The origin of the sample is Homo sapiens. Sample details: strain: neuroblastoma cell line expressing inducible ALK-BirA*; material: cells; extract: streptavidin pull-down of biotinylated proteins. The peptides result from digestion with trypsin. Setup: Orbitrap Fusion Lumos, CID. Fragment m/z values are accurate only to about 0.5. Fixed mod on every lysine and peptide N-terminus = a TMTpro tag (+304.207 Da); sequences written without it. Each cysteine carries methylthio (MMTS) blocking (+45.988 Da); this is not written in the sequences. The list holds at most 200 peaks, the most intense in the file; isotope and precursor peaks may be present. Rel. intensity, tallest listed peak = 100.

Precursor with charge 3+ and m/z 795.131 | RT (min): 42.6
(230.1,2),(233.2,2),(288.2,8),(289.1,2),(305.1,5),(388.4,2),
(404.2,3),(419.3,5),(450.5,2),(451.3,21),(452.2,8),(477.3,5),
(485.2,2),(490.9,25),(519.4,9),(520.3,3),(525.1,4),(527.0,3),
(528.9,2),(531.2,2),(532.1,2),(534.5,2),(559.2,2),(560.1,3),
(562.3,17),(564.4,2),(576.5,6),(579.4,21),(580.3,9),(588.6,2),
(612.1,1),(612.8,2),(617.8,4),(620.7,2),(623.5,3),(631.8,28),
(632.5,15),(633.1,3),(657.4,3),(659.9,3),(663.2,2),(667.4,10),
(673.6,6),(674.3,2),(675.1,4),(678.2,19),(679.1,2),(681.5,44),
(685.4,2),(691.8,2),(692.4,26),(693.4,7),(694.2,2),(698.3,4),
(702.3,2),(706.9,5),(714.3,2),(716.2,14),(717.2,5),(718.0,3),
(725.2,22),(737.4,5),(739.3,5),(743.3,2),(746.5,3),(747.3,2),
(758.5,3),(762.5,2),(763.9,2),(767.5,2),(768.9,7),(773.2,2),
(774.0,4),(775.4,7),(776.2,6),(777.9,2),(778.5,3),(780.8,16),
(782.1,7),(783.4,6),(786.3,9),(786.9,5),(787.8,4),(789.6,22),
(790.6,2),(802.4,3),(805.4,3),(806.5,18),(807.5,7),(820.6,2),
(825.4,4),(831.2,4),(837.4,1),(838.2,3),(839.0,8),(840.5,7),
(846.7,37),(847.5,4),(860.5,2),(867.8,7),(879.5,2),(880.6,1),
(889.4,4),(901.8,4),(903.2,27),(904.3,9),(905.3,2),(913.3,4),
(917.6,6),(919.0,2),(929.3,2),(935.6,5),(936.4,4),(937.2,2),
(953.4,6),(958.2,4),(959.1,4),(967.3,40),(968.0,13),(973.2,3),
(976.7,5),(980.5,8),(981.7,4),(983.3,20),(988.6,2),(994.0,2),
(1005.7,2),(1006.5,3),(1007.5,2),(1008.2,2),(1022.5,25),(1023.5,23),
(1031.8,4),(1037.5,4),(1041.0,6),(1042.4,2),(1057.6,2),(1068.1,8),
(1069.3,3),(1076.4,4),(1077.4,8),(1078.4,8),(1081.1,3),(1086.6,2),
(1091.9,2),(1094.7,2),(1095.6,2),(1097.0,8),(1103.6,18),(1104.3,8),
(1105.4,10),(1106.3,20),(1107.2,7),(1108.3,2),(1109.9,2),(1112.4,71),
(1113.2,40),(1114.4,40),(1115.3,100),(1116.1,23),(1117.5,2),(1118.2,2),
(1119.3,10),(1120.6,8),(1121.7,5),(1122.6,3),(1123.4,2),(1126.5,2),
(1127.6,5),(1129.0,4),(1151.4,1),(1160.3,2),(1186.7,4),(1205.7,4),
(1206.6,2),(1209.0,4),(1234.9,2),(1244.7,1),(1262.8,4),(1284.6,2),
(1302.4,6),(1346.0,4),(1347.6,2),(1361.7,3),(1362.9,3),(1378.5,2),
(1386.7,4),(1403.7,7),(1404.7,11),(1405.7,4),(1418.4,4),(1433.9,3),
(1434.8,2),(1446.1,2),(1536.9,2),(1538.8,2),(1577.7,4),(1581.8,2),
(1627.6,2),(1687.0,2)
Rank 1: NKEGPQVSENLQK
Confidence in the match: 0.99
Not ruled out: none in contention
Modified residues: only the fixed ones; Theoretical neutral mass: 2382.3689 Da; Intensity explained: 34%; Cleavages seen: 10 of 12; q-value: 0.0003; Source protein: Nuclear receptor coactivator 7 (NCOA7, Q8NI08); Protein positions: 530-542; Organism: Homo sapiens; Residues whose order the peaks leave open: K2-E3, P5-Q6
Peak assignments: {"451.3": "y1 +K", "579.4": "y2 +Q", "692.4": "y3 +L", "806.5": "y4 +N", "935.6": "y5 +E", "1022.5": "y6 +S", "1403.7": "y10", "983.3": "y12++ +KE", "419.3": "b1 +N", "980.5": "b3 +KE", "490.9": "b3++", "1037.5": "b4 +G", "519.4": "b4++", "631.8": "b6++ +PQ", "1361.7": "b7 +V", "681.5": "b7++", "725.2": "b8++ +S", "789.6": "b9++ +E", "846.7": "b10++ +N", "903.2": "b11++ +L", "967.3": "b12++ +Q", "562.3": "y2-NH3", "917.6": "y5-H2O", "1103.6": "y7-H2O", "452.2": "y1 M+1", "580.3": "y2 M+1", "807.5": "y4 M+1", "981.7": "b3 M+1", "1362.9": "b7 M+1"}